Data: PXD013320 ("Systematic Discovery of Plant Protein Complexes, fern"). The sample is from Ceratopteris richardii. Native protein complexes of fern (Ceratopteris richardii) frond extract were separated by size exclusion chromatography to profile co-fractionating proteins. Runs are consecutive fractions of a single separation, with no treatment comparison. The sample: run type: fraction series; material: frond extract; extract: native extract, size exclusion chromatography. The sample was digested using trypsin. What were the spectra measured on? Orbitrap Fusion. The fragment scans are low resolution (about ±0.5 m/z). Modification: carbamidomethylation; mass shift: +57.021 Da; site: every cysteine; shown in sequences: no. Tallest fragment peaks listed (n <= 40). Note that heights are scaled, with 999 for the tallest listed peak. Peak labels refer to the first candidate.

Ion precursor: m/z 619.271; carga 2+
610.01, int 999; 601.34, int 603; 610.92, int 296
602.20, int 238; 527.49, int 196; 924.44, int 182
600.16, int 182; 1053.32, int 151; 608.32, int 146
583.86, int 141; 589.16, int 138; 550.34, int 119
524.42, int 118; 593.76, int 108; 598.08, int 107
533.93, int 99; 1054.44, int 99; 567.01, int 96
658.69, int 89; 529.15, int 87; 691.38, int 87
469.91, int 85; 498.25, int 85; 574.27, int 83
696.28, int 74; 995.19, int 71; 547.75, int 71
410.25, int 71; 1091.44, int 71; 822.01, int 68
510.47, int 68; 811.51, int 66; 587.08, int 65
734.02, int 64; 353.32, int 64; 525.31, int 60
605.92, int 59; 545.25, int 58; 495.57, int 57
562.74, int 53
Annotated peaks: y_8 924.44 | y_9 1053.32 | y_9^2+ 527.49 | y_10^2+ 583.86 | b_10 1091.44 | b_4-H2O 410.25 | b_8-H2O 811.51 | y_4 or b_5-H2O 524.42 | precursor-H2O^2+ 610.01 | y_9 13C 1054.44
Best match: ALENNDGDFDK, probability 99%
Share of listed intensity explained: 38%
Bonds covered: 4 of 10
Organism: Ceratopteris richardii
Neutral mass: 1236.527 Da